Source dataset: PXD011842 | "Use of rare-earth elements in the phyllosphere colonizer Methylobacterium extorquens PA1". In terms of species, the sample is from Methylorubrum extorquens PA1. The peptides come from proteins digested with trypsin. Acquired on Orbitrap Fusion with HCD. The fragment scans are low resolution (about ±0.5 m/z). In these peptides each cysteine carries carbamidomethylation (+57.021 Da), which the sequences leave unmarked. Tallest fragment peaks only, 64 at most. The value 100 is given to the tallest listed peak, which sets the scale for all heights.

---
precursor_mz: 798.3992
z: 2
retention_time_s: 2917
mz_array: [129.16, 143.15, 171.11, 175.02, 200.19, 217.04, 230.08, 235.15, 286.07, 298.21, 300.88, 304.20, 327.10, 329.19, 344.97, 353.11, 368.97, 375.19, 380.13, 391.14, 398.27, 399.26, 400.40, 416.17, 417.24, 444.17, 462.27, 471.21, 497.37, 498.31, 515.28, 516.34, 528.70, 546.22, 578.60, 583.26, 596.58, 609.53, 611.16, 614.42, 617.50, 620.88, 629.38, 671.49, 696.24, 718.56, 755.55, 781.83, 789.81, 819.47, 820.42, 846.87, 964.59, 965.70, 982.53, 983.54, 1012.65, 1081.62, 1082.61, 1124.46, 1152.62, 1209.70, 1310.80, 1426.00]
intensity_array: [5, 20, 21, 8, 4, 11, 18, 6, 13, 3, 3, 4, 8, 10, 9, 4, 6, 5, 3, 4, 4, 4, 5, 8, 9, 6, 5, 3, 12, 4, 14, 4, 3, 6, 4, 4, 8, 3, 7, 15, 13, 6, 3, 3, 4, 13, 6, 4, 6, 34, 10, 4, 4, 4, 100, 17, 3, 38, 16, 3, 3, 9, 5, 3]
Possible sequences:
  AVDTQVYTTAEIER | 99%
PTMs: none | Calculated monoisotopic mass: 1594.7839 Da | Error: -0.0 ppm | Source protein: 3-isopropylmalate dehydrogenase (leuB, A0AAX3WA53) | Protein positions: 159-172 | Protein's organism: Methylorubrum extorquens | Neutral mass: 1594.784 Da | Order taken from the database: A1-V2
Matched peaks: a2 at 143.15, b2 at 171.11, y1 at 175.02, b3 at 286.07, y2 at 304.20, y3-H2O at 399.26, y3 at 417.24, b5-H2O at 497.37, b5 at 515.28, b5 isotope at 516.34, y4 at 546.22, y10-H2O²⁺ at 596.58, b6 at 614.42, y5 at 617.50, y6 at 718.56, y7 at 819.47, y7 isotope at 820.42, y8-H2O at 964.59, y8 at 982.53, y8 isotope at 983.54, y9 at 1081.62, y9 isotope at 1082.61, y10 at 1209.70, y11 at 1310.80